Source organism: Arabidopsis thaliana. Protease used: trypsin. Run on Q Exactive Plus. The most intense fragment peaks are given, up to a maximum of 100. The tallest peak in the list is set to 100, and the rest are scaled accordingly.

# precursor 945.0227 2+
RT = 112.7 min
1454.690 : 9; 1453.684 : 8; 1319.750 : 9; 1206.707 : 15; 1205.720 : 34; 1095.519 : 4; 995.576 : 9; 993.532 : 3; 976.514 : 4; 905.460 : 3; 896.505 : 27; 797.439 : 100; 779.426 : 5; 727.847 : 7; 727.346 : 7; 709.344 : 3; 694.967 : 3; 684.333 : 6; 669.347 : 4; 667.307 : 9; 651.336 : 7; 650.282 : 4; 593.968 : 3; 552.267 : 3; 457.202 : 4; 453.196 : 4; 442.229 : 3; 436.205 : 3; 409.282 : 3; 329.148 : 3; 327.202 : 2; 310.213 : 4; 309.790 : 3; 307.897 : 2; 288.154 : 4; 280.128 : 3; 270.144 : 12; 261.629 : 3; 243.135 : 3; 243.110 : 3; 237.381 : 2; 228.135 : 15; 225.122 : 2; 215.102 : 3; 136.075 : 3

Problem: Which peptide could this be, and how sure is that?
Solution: LNVDQNPLVVPPEEVVK - firm, 99%

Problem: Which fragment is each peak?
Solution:
- 797.439: y7
- 1205.720: y11
- 896.505: y8
- 228.135: b2
- 667.307: b6-NH3
- 1319.750: y12
- 995.576: y9
- 651.336: int(PPEEVV)
- 684.333: b6
- 779.426: y7-H2O
- 453.196: int(PPEE)
- 976.514: b9-NH3
- 310.213: int(PLV)
- 457.202: int(NVDQ)
- 442.229: b4
- 993.532: b9
- 552.267: b5-H2O
- 215.102: int(VD)
- 409.282: int(PLVV)
- 243.110: int(QN)
- 329.148: int(NVD)
- 327.202: b3

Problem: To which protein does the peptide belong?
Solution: Plant intracellular Ras-group-related LRR protein 9 (PIRL9, Q8VYG9), residues 413 to 429 (shared; other genes: 3).

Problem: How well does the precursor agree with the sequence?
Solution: Calc. m/z 945.0226, error +0.1 ppm.

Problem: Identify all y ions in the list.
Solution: y7, y8, y9, y11 and y12.

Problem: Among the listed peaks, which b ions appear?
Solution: b2, b3, b4, b6 and b9.